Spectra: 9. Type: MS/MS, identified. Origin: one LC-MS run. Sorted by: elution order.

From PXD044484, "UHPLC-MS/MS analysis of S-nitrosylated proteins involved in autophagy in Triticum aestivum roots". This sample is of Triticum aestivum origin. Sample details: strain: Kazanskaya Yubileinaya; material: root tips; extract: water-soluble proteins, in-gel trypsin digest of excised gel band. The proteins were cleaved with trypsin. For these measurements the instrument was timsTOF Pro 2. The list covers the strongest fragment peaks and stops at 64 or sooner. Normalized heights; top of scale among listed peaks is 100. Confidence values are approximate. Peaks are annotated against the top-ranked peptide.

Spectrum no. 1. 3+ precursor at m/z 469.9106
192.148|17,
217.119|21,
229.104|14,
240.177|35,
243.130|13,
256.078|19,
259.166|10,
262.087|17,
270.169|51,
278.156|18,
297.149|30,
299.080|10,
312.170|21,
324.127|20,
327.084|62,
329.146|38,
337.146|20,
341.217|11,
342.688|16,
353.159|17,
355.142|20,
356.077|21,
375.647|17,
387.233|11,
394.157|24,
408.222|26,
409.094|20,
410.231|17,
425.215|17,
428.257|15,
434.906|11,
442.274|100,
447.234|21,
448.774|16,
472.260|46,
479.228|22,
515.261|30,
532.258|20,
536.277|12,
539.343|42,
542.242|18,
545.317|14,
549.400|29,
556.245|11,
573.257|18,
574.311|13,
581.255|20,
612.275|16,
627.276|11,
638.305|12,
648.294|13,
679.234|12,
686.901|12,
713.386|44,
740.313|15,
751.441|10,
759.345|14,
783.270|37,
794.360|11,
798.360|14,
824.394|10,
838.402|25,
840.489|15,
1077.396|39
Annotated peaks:
| m/z | ion |
|---|---|
| 442.274 | y4 |
| 270.169 | y5++ +P |
| 573.257 | b5 |
| 798.360 | b7 +PQ |
| 532.258 | b10++ +APP |
Putative IDs: {"EGEKEPQAPPVAR": "90%"}

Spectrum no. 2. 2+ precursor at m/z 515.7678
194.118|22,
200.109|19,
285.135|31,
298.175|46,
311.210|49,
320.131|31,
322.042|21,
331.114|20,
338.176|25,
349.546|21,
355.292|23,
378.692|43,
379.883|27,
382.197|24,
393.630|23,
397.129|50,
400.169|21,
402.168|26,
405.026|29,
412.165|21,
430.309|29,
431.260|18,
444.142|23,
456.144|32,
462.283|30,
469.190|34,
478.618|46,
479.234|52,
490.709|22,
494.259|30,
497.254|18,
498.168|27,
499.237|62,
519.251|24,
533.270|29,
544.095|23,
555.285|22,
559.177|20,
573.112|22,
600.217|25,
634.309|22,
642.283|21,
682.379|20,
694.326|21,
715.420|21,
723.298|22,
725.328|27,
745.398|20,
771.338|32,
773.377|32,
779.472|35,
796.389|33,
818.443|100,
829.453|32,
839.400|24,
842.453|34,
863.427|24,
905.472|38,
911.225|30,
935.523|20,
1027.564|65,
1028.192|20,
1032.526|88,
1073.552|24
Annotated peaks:
| m/z | ion |
|---|---|
| 430.309 | y4 |
| 682.379 | y6 +HD |
| 829.453 | y7 +F |
| 771.338 | b7 |
| 469.190 | b4-NH3 |
Putative IDs: {"SNFHDVAIK": "90%"}

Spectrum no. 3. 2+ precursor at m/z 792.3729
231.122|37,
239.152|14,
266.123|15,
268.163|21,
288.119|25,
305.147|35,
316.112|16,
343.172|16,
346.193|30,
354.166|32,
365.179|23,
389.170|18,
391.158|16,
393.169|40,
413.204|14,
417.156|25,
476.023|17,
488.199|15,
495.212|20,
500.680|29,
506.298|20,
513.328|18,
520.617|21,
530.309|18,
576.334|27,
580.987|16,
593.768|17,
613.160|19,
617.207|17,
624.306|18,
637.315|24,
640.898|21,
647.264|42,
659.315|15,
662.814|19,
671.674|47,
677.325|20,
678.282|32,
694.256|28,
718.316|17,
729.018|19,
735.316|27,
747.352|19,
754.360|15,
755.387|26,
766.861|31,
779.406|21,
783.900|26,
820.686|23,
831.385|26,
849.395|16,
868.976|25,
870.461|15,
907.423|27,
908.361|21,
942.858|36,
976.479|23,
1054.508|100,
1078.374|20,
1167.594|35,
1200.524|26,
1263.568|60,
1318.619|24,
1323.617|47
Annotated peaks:
| m/z | ion |
|---|---|
| 576.334 | y5 |
| 907.423 | y8 +ESD |
| 1054.508 | y9 +F |
| 1167.594 | y10 +L |
| 288.119 | b3 +TEG |
| 417.156 | b4 +E |
| 677.325 | b6 +LF |
| 659.315 | b6-H2O |
Putative IDs: {"TEGELFESDKEATK": "90%"}

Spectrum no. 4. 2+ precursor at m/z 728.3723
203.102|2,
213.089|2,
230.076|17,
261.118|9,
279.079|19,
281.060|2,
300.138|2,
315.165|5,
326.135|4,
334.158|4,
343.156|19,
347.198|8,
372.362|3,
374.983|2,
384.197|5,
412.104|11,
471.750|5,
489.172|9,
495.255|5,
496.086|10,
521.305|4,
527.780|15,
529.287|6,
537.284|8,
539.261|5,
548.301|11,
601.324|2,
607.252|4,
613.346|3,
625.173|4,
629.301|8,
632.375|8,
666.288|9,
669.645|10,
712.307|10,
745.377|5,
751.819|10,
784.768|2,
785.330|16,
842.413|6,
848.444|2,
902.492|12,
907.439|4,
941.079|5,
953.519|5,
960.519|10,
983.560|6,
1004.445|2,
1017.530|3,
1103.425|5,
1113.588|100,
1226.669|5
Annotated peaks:
| m/z | ion |
|---|---|
| 745.377 | y6 |
| 1113.588 | y10 |
| 1226.669 | y11 +L |
| 230.076 | b2 +ND |
| 343.156 | b3 +L |
| 471.750 | y8-NH3++ |
| 548.301 | y10-H2O++ |
| 326.135 | b3-NH3 |
| 315.165 | a3 |
Putative IDs: {"NDLPGLTDTEKPR": "90%"}

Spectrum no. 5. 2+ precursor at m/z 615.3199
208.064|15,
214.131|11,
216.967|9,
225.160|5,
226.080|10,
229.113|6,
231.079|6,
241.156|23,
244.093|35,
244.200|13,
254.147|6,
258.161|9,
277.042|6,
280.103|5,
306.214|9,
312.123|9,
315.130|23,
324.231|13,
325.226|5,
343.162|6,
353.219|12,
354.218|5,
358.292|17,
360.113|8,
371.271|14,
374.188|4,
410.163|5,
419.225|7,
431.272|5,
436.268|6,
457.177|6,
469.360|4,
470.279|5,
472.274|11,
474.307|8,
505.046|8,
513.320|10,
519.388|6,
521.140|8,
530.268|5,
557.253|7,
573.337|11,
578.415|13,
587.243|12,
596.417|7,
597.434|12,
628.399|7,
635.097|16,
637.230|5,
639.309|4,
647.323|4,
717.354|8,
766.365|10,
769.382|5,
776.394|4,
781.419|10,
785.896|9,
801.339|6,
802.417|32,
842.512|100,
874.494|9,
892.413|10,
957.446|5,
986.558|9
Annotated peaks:
| m/z | ion |
|---|---|
| 802.417 | y7 |
| 986.558 | y9 +AI |
| 244.093 | b2 +DQ |
| 315.130 | b3 +A |
| 226.080 | b2-H2O |
Putative IDs: {"DQAIVDENVVK": "90%"}

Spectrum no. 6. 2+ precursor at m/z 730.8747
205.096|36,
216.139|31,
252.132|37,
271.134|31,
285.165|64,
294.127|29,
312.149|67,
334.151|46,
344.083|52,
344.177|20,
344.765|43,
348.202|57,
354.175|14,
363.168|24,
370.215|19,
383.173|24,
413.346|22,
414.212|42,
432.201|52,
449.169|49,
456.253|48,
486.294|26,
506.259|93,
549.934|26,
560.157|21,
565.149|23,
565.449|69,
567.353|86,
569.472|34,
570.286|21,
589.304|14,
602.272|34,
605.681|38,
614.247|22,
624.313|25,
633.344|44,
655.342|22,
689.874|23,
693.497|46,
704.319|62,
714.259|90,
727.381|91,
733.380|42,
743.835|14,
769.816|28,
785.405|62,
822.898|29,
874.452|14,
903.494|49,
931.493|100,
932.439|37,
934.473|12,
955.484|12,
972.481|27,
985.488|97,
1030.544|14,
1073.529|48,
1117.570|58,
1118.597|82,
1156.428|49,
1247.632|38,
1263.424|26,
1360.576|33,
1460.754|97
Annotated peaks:
| m/z | ion |
|---|---|
| 727.381 | y6 |
| 874.452 | y7 +F |
| 1030.544 | y9 +VG |
| 1117.570 | y10 +S |
| 344.177 | b3 +TLE |
| 932.439 | b9-NH3 |
| 1460.754 | precursor |
Putative IDs: {"TLESVGFSQHSLR": "90%"}

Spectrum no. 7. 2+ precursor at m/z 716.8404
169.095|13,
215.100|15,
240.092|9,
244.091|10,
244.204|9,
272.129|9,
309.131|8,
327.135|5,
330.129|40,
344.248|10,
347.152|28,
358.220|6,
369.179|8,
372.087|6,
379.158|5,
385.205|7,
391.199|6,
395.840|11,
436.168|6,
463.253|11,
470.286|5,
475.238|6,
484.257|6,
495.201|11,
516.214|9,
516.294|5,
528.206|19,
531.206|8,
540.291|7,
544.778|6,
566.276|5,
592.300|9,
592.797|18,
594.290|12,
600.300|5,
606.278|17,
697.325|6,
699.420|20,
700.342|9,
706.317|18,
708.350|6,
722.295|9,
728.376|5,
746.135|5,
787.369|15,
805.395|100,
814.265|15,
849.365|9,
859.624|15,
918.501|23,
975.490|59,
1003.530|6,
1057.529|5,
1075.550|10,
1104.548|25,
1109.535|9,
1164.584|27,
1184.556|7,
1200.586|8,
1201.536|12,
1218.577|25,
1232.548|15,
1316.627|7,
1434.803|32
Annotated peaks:
| m/z | ion |
|---|---|
| 706.317 | y6 |
| 805.395 | y7 +V |
| 975.490 | y9 +GL |
| 1218.577 | y11 +DQ |
| 215.100 | b2 +DV |
| 330.129 | b3 +D |
| 787.369 | y7-H2O |
| 1200.586 | y11-H2O |
| 1201.536 | y11-NH3 |
| 385.205 | internal-GLVD |
Putative IDs: {"DVDQGLVDESVEK": "90%"}

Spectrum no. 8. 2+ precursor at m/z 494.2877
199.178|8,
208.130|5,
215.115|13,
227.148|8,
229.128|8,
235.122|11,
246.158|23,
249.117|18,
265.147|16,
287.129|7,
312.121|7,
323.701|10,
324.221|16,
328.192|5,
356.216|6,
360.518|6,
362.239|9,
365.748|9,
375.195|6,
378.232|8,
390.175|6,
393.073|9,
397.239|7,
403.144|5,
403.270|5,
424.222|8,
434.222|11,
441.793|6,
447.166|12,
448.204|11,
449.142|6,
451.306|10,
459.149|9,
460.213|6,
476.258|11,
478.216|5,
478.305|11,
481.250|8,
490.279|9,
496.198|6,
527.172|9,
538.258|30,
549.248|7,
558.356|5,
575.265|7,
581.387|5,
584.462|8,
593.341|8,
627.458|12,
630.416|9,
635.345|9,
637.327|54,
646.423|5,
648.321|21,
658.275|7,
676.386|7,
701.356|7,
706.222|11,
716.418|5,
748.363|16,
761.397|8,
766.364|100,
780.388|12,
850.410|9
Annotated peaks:
| m/z | ion |
|---|---|
| 448.204 | y4 |
| 549.248 | y5 +T |
| 648.321 | y6 +V |
| 761.397 | y7 +I |
| 199.178 | a2 |
Putative IDs: {"LLIVTDGEK": "90%"}

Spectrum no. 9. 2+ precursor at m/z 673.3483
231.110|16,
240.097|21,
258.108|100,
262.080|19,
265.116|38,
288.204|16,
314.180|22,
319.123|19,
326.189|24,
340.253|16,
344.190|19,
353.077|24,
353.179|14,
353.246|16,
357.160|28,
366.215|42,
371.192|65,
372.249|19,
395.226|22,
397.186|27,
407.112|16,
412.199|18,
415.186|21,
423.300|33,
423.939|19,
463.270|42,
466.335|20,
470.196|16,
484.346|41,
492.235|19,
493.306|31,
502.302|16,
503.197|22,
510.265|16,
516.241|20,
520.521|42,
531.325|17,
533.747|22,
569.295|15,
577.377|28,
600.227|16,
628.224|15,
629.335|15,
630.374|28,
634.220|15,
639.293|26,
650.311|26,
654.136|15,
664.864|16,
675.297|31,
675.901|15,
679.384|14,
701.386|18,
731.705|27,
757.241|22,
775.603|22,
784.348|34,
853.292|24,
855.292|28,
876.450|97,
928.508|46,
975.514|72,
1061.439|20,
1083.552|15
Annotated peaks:
| m/z | ion |
|---|---|
| 531.325 | y5 |
| 876.450 | y8 +TED |
| 975.514 | y9 +V |
| 258.108 | b3 +(ac)-ASG |
| 371.192 | b4 +L |
| 314.180 | y3-NH3 |
| 240.097 | b3-H2O |
| 353.179 | b4-H2O |
Putative IDs: {"(ac)-ASGLVTEDVTVGR": "90%"}